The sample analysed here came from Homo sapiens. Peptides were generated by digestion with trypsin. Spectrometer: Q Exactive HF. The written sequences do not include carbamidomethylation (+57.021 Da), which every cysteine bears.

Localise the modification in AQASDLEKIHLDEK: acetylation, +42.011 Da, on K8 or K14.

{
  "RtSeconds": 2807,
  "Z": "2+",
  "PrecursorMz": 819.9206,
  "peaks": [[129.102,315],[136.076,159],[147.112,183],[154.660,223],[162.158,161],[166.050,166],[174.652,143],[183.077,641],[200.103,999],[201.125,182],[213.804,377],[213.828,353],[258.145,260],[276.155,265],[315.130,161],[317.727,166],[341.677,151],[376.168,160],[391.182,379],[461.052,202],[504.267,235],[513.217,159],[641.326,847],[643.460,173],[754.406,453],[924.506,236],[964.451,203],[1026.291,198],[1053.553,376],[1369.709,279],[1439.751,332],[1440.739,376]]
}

Agreement with y2 at 276.155, y3 at 391.182 and y6 at 754.406 is found for K8 but not for K14. The modification is located at K8, i.e. AQASDLEK(+42.01)IHLDEK.

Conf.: 99%
Ion assignments: 147.11 is y1, 276.16 is y2, 391.18 is y3, 504.27 is y4, 641.33 is y5, 754.41 is y6, 924.51 is y7, 1053.55 is y8, 1439.75 is y12, 200.10 is b2, 129.10 is y1-H2O, 258.15 is y2-H2O, 183.08 is b2-NH3